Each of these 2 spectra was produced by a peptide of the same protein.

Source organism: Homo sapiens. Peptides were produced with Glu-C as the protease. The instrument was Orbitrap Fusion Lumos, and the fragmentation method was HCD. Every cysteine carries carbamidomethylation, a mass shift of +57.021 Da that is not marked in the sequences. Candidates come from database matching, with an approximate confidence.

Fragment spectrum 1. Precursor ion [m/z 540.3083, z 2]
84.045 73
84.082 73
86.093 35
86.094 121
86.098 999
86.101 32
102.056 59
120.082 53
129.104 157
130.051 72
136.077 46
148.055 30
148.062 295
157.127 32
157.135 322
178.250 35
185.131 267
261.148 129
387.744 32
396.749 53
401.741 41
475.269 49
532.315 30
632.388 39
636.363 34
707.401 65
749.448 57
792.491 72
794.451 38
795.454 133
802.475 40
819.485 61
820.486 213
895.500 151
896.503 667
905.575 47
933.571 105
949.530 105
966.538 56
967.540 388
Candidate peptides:
1. IATYRTLLE - 99%
Fragment assignments:
86.098 → imm(L/I)
157.135 → a2
148.062 → y1
185.131 → b2
895.500 → y7
261.148 → y2
84.045 → imm(E-H2O)
130.051 → y1-H2O
819.485 → b7
102.056 → imm(E)
966.538 → y8
136.077 → imm(Y)
794.451 → y6

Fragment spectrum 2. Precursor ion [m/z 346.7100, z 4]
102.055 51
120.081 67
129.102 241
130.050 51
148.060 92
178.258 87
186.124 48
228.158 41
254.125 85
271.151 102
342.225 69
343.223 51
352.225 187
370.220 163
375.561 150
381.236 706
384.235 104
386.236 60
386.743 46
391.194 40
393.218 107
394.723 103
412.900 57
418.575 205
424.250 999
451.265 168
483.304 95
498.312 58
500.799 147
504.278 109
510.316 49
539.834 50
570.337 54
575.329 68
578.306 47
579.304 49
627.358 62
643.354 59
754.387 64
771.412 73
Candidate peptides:
1. LNRVIQRLRSE - 99%
Fragment assignments:
424.250 → y10^3
451.265 → y7^2
370.220 → int(NRV)
500.799 → y8^2
504.278 → y4
384.235 → b3
394.723 → y6^2
271.151 → int(NR)
483.304 → b4
148.060 → y1
771.412 → y6-NH3
627.358 → y10-NH3^2
386.236 → y9^3
643.354 → y5-NH3
570.337 → y9-NH3^2
130.050 → y1-H2O
102.055 → imm(E)
391.194 → y3

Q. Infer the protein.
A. Keratin, type II cytoskeletal 1 (KRT1, P04264).

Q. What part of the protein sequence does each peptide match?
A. LNRVIQRLRSE (401-411), IATYRTLLE (479-487).

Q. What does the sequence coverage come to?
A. In residues: 20 of 644, or 3%.